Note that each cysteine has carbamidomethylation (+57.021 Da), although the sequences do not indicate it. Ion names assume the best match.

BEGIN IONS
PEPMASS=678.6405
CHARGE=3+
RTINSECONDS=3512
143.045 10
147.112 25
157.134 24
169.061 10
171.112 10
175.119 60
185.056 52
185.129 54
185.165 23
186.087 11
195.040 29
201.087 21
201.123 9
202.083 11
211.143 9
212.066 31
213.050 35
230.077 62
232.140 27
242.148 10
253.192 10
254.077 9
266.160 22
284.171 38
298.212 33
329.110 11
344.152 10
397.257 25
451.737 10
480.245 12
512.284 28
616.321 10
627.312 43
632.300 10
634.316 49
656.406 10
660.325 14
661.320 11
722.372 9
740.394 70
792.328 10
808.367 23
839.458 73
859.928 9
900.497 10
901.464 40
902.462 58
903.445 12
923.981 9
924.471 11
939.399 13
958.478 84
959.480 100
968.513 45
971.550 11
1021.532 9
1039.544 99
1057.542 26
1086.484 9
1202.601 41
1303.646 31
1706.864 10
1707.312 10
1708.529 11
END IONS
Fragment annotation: 147.112: y1 +K | 284.171: y2 +H | 397.257: y3 +L | 512.284: y4 +D | 627.312: y5 +D | 740.394: y6 +I | 839.458: y7 +V | 968.513: y8 +E | 1039.544: y9 +A | 1202.601: y10 +Y | 1303.646: y11 +T | 230.077: b2 +DN | 266.160: y2-H2O | 722.372: y6-H2O | 1021.532: y9-H2O | 212.066: b2-H2O | 213.050: b2-NH3 | 202.083: a2
Peptide: DNSGDGGQTYAEVIDDLHK (firm)
PTMs: none; Elemental formula: C84H128N24O35; Theoretical neutral mass: 2032.8974 Da; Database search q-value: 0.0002; Taxon: Drosophila melanogaster; Measured neutral mass: 2032.900 Da; Order taken from the database: D1-N2, S3-Q8

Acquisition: Species: Drosophila melanogaster. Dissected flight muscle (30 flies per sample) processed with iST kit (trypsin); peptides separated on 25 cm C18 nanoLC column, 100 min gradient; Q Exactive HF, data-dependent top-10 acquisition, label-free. Sample conditions: material: flight muscle. Peptides were generated by digestion with trypsin. The instrument was Q Exactive HF, and the fragmentation method was HCD.